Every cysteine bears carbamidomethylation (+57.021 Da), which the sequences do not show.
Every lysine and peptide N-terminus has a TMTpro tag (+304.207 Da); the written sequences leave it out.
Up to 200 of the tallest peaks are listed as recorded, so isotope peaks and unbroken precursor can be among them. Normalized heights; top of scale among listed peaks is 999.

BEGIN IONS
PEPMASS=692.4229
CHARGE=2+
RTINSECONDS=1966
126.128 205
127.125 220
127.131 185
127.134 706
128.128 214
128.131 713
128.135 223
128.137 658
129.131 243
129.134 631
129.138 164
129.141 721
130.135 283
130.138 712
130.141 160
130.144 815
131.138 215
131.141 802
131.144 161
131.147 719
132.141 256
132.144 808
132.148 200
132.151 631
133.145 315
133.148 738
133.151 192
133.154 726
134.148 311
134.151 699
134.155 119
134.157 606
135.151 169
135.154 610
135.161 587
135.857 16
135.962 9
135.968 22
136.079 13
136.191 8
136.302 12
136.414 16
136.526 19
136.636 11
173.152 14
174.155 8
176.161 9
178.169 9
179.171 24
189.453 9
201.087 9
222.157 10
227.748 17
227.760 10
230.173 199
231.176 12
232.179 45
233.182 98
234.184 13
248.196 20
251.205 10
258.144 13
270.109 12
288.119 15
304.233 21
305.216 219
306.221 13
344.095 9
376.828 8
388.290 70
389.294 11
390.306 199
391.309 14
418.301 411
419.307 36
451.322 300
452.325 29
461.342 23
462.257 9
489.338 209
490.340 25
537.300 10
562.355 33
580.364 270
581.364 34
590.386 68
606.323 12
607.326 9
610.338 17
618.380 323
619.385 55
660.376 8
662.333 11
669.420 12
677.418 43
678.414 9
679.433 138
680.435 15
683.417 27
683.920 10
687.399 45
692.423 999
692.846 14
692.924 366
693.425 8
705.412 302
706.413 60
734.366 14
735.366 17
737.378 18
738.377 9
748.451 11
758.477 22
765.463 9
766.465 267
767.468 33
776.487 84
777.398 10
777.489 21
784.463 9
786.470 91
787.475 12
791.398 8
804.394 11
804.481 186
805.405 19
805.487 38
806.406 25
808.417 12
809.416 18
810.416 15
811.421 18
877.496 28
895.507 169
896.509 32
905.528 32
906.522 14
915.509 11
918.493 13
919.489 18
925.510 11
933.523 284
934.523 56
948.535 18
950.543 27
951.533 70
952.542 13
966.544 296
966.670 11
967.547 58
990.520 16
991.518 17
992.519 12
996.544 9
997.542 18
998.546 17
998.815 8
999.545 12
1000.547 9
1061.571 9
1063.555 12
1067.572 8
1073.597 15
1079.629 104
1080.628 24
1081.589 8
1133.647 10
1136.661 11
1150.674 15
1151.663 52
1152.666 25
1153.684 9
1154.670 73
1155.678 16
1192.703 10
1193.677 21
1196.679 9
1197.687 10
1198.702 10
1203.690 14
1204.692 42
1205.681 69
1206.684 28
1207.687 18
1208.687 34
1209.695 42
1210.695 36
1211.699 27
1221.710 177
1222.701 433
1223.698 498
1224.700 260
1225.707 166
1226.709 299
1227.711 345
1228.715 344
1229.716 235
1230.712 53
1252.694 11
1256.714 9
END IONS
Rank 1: LAESVEK [0.99]
Monoisotopic mass: 1382.8266 Da
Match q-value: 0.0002
Precursor neutral mass: 1382.831 Da
Peak assignments:
451.322: y1
580.364: y2
679.433: y3
766.465: y4
895.507: y5
966.544: y6
418.301: b1
489.338: b2
618.380: b3
705.412: b4
804.481: b5
933.523: b6
562.355: y2-H2O
748.451: y4-H2O
877.496: y5-H2O
948.535: y6-H2O
687.399: b4-H2O
786.470: b5-H2O
915.509: b6-H2O
390.306: a1
461.342: a2
590.386: a3
677.418: a4
776.487: a5
905.528: a6
683.417: precursor-H2O^2
692.423: precursor^2
201.087: int. AE
270.109: int. AES-H2O
288.119: int. AES
305.216: tag ion
126.128: reporter ion
127.125: reporter ion
127.131: reporter ion
127.134: reporter ion
128.128: reporter ion
128.131: reporter ion
128.135: reporter ion
128.137: reporter ion
129.131: reporter ion
129.134: reporter ion
129.138: reporter ion
129.141: reporter ion
130.135: reporter ion
130.138: reporter ion
130.141: reporter ion
130.144: reporter ion
131.138: reporter ion
131.141: reporter ion
131.144: reporter ion
131.147: reporter ion
132.141: reporter ion
132.144: reporter ion
132.148: reporter ion
132.151: reporter ion
133.145: reporter ion
133.148: reporter ion
133.151: reporter ion
133.154: reporter ion
134.148: reporter ion
134.151: reporter ion
134.155: reporter ion
134.157: reporter ion
135.151: reporter ion
135.154: reporter ion
135.161: reporter ion
306.221: tag ion iso1
391.309: a1 iso1
419.307: b1 iso1
452.325: y1 iso1
490.340: b2 iso1
581.364: y2 iso1
619.385: b3 iso1
680.435: y3 iso1
683.920: precursor-H2O^2 iso1
692.924: precursor^2 iso1
693.425: precursor^2 iso2
706.413: b4 iso1
767.468: y4 iso1
777.489: a5 iso1
787.475: b5-H2O iso1
805.487: b5 iso1
896.509: y5 iso1
934.523: b6 iso1
967.547: y6 iso1

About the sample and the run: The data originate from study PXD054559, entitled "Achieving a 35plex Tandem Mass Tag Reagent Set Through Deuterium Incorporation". Sample species: Homo sapiens. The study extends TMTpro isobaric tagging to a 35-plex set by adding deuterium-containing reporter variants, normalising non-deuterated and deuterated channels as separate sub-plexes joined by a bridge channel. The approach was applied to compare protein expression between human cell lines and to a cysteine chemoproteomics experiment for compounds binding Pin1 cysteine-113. Sample details: material: cells. Digestion of the proteins employed trypsin. Precursor fragmentation: HCD.